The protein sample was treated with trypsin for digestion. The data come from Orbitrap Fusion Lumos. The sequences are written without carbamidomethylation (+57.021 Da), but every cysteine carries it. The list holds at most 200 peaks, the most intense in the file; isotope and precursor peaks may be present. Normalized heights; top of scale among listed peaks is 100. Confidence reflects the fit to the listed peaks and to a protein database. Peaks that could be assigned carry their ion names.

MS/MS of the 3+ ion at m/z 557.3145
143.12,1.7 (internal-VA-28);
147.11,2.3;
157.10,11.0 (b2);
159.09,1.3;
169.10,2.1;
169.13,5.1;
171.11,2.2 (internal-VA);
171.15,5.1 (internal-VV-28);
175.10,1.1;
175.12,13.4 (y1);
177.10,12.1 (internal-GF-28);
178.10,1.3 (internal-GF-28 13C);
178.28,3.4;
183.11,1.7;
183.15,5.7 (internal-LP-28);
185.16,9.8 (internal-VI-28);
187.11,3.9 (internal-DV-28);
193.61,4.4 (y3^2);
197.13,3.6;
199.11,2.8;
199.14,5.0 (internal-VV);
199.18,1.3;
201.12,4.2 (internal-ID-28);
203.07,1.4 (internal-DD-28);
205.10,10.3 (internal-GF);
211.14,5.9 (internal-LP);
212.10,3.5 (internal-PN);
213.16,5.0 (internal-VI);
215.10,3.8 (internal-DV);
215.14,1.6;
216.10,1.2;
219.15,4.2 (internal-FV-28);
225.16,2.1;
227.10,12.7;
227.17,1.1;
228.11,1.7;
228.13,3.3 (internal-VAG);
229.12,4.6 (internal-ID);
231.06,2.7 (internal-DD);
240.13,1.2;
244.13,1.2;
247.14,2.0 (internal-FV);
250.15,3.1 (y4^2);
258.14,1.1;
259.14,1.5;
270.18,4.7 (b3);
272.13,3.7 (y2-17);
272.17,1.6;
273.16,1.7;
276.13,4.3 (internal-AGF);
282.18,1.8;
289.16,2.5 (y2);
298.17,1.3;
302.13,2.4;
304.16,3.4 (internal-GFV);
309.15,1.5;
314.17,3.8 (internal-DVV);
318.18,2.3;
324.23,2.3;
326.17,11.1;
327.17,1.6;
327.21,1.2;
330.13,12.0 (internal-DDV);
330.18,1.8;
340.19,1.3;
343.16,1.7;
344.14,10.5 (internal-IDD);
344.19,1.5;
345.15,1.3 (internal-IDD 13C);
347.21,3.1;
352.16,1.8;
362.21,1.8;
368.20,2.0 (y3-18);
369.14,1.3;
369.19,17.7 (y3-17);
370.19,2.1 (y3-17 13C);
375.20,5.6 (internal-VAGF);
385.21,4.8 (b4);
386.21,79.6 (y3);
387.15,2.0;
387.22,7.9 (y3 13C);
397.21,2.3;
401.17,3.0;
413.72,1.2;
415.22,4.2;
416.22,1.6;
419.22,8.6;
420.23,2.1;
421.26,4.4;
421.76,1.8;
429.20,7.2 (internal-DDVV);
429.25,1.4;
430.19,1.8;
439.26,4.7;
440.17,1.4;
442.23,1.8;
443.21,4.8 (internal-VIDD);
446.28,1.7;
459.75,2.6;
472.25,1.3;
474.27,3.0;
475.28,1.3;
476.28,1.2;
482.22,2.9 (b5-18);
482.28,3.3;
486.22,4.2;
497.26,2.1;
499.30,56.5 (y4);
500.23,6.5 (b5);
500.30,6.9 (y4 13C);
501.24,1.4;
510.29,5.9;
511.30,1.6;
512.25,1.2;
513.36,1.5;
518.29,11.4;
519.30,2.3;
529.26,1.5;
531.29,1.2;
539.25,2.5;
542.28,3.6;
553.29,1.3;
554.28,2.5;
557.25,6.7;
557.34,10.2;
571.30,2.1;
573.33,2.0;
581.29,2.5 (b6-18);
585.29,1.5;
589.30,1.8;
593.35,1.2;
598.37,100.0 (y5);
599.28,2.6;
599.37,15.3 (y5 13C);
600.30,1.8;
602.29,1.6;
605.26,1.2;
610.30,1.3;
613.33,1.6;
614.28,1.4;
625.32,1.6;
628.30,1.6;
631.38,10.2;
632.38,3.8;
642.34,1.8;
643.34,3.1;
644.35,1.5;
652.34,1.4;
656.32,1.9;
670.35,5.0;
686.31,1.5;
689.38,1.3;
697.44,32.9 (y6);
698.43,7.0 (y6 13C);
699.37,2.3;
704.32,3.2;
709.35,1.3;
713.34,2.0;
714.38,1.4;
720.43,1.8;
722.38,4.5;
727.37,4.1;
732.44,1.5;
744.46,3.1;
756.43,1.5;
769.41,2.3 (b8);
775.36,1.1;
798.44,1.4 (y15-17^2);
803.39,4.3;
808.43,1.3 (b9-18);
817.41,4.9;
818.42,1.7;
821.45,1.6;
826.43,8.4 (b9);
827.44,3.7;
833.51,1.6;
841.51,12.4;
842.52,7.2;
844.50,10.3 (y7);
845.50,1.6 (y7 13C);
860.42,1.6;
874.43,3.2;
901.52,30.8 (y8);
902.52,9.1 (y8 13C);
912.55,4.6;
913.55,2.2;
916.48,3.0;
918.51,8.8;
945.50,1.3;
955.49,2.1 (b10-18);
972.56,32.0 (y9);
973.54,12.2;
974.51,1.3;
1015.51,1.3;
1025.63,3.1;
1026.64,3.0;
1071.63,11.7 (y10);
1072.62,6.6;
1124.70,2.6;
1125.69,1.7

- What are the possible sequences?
  GVIDDVVAGFVVLPNR (confidence 0.99)